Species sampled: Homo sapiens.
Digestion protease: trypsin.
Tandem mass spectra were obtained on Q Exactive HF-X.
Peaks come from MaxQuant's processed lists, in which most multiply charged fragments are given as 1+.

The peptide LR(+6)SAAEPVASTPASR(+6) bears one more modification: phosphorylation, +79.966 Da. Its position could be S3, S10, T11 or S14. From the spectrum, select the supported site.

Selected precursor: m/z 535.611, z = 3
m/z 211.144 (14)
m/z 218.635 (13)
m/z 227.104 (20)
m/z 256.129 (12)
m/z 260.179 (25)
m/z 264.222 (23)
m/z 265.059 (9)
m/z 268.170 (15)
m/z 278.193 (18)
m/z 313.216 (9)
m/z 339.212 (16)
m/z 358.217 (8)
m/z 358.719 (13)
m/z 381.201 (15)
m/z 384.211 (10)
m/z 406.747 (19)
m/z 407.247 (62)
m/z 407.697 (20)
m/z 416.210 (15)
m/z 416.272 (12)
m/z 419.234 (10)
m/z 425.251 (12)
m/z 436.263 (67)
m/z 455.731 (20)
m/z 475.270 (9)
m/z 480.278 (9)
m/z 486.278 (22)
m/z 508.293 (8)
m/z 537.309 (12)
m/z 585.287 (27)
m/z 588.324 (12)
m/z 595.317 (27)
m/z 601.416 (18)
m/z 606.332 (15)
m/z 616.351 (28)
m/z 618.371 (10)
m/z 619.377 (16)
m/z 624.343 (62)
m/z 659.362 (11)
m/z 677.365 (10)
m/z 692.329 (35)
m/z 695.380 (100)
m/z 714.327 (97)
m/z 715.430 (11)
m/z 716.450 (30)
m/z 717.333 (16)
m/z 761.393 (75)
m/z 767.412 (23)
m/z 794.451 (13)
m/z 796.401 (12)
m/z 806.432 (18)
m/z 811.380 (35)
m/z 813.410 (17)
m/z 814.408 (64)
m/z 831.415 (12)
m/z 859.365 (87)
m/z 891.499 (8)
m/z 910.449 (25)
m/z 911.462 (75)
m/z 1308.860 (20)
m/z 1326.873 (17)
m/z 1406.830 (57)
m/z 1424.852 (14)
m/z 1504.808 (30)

Take y6 at 624.343, y7 at 695.380 and b6 at 714.327: this evidence fits S3 and not S10. Supporting ion data: y6 at 624.343, y7 at 695.380 and b6 at 714.327. Fit: S3, not T11. Checked against y4 at 436.263, y7 at 695.380 and b6 at 714.327: S3 fits, no fit for S14. The site turns out to be S3: LR(+6)S(ph)AAEPVASTPASR(+6).

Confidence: firm, 99%
Fragment annotation:
218.635  y4^2
256.129  int PAS
268.170  y2
339.212  y3
406.747  b8-98^2
416.272  b4-98
419.234  y4-17
436.263  y4
455.731  b8^2
537.309  y5
585.287  b5
606.332  y6-18
616.351  b6-98
624.343  y6
677.365  y7-18
695.380  y7
714.327  b6
794.451  y8
811.380  b7
891.499  y9
910.449  b8